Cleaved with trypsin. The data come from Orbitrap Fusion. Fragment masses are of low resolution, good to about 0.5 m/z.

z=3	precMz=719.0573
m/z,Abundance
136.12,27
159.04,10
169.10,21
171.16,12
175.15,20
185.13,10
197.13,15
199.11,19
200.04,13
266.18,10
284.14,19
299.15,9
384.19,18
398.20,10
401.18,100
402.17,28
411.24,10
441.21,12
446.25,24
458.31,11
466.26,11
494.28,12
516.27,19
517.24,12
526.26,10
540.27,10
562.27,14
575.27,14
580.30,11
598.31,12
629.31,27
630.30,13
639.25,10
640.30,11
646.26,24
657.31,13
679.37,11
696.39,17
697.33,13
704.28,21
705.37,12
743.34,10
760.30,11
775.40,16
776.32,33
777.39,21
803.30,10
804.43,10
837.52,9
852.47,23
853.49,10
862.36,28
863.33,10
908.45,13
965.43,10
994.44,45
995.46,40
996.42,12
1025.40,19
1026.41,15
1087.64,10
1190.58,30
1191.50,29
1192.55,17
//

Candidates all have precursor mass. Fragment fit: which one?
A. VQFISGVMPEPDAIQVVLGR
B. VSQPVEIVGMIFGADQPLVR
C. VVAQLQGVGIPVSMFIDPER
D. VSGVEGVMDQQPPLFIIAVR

Option C: VVAQLQGVGIPVSMFIDPER.

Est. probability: 99%
Assigned peaks: 171.16 is a2, 175.15 is y1, 199.11 is b2, 384.19 is y3-NH3, 398.20 is b4, 401.18 is y3, 402.17 is y3 M+1, 494.28 is b5-NH3, 516.27 is y4, 629.31 is y5, 630.30 is y5 M+1, 679.37 is b7-NH3, 696.39 is b7, 776.32 is y6, 777.39 is y6 M+1, 852.47 is b9, 853.49 is b9 M+1, 994.44 is y8, 1190.58 is y10